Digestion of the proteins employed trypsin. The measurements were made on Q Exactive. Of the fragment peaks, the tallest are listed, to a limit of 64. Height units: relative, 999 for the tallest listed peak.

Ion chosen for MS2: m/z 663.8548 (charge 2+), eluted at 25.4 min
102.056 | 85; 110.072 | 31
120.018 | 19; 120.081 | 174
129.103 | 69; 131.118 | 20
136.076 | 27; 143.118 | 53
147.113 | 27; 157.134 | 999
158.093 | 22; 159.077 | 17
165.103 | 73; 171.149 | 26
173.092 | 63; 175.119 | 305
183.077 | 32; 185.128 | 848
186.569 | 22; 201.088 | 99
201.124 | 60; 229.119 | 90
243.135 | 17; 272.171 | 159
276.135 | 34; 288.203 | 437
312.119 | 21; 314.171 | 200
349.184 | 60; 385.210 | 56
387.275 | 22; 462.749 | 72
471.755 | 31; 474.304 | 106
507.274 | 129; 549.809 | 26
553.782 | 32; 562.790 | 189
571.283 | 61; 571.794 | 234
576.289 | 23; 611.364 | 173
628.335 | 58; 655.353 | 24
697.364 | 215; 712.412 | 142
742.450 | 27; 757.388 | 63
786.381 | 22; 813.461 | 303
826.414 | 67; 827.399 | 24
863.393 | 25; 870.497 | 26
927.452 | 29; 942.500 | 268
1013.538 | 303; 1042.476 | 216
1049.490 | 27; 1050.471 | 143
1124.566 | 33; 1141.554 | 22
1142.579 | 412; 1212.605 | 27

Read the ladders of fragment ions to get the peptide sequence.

The uncharged mass of the precursor at m/z 663.8548 (2+) is 1325.695 Da.

In the y series, reading runs from the C-terminus and begins at water plus a proton (19.018):
y1 175.119: +156.101 = R
y2 288.203: +113.084 = L/I
y3 387.275: +99.072 = V
y4 474.304: +87.029 = S
y5 611.364: +137.060 = H
y6 712.412: +101.048 = T
y7 813.461: +101.049 = T
y8 942.500: +129.039 = E
y9 1013.538: +71.038 = A
y10 1142.579: +129.041 = E
Delta mass, final y ion to intact peptide (MH+): 184.12 = a gap (could be A + L/I, in either order)

Take a proton (1.007) as the start and read the b series from the N-terminus:
b2 185.128: +184.121 = a gap (could be A + L/I, in either order)
b3 314.171: +129.043 = E
b4 385.210: +71.039 = A

Sequence with mass gaps: (184.121 Da)EAETTHSVLR. L is written for L/I.

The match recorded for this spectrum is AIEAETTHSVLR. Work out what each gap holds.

- AI: calculated 184.121, observed 184.121
Total: 1325.694 Da calculated, 1325.695 Da from the precursor.

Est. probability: 99%
Annotation: immonium E = 102.056 | immonium H = 110.072 | a_2 = 157.134 | y_1-NH3 = 158.093 | internal-EA-CO = 173.092 | y_1 = 175.119 | internal-EA-H2O = 183.077 | b_2 = 185.128 | internal-EA = 201.088 | internal-IE = 243.135 | y_2 = 288.203 | b_3 = 314.171 | b_4 = 385.210 | y_3 = 387.275 | y_8-H2O(2+) = 462.749 | y_8(2+) = 471.755 | y_4 = 474.304 | y_9(2+) = 507.274 | y_10-H2O(2+) = 562.790 | y_10(2+) = 571.794 | y_5 = 611.364 | y_11(2+) = 628.335 | y_6 = 712.412 | y_7 = 813.461 | y_8 = 942.500 | y_9 = 1013.538 | y_10-H2O = 1124.566 | y_10 = 1142.579